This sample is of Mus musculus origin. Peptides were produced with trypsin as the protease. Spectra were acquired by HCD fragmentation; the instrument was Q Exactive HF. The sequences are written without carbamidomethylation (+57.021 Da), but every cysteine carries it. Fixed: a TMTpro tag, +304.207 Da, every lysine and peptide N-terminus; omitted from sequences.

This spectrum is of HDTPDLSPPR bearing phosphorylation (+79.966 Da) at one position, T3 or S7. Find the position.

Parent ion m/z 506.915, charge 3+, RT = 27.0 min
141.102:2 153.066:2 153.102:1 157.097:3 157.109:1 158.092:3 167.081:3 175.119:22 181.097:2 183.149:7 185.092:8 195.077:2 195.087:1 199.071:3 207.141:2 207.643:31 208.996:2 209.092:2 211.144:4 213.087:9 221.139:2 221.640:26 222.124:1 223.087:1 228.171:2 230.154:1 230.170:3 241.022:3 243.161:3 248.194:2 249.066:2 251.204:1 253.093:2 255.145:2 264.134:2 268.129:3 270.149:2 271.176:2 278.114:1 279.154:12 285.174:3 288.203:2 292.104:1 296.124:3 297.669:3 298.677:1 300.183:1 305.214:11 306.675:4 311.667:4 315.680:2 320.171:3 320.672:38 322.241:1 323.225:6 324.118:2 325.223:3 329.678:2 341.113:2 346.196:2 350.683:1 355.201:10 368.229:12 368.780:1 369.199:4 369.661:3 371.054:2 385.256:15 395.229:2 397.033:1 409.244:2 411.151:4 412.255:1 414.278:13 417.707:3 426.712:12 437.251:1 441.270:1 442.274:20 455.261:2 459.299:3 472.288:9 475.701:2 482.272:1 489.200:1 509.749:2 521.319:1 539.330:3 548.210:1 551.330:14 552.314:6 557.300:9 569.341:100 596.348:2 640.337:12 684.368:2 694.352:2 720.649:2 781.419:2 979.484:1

The modified site is T3, giving HDT[Phospho]PDLSPPR. There is a fit between y5++ at 285.174, b3++ at 369.661 and y5 at 569.341 and T3, and none between y5++ at 285.174, b3++ at 369.661 and y5 at 569.341 and S7.

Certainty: 99%
Matched peaks:
- 157.097: internal SP-CO
- 157.109: y1-H2O
- 158.092: y1-NH3
- 167.081: internal SP-H2O
- 175.119: y1
- 185.092: internal SP
- 213.087: internal PD
- 221.640: b1++
- 255.145: y2-NH3
- 270.149: b2-H2O++
- 279.154: b2++
- 285.174: y5++
- 305.214: whole tag
- 320.672: b3-H3PO4++
- 369.199: b4-H3PO4++
- 369.661: b3++
- 395.229: internal LSPP
- 414.278: a1
- 426.712: b5-H3PO4++
- 442.274: b1
- 475.701: b5++
- 551.330: y5-H2O
- 552.314: y5-NH3
- 557.300: b2
- 569.341: y5
- 640.337: b3-H3PO4
- 684.368: y6
- 781.419: y7
- 979.484: y9-H3PO4